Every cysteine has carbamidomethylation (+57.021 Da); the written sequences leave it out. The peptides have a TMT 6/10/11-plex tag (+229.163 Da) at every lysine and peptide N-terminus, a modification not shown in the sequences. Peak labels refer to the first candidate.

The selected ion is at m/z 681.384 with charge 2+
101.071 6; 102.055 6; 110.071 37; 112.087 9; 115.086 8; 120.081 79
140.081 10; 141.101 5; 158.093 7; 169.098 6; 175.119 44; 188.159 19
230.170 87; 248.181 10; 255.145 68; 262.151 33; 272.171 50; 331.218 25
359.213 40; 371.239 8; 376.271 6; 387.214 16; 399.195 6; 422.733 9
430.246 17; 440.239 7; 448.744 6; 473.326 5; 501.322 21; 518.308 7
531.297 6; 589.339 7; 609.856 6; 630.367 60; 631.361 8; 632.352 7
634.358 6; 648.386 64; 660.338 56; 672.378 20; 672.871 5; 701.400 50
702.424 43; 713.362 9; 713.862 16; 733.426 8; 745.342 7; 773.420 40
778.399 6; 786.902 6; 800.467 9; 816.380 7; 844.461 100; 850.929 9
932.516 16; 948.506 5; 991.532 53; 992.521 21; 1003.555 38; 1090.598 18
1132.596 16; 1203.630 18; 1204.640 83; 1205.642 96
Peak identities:
  102.055 immonium E
  112.087 immonium R-NH3
  120.081 immonium F
  158.093 y1-NH3
  175.119 y1
  230.170 whole tag
  255.145 y2-NH3
  272.171 y2
  331.218 a1
  359.213 b1
  371.239 y3
  430.246 b2
  518.308 y4
  531.297 b3
  589.339 y5
  660.338 b4
  672.378 precursor-H2O^2
  672.871 precursor-NH3^2
  702.424 y6
  773.420 b5
  844.461 b6
  932.516 y8
  991.532 b7
  1003.555 y9
  1090.598 b8
Best match: EATEIAFVPR, 0.99
Elemental formula: C59[13C]4H101N14[15N]O18
Monoisotopic mass: 1360.7554 Da
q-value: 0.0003

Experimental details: The sample was sourced from Qipengyuania flava. Conditions of this sample: strain: 21-3; genome: CP032228; material: cells; genotype: wild type; medium: 2216E marine broth in artificial seawater. Digestion was done with trypsin. Precursors were fragmented using HCD; instrument: Q Exactive Plus.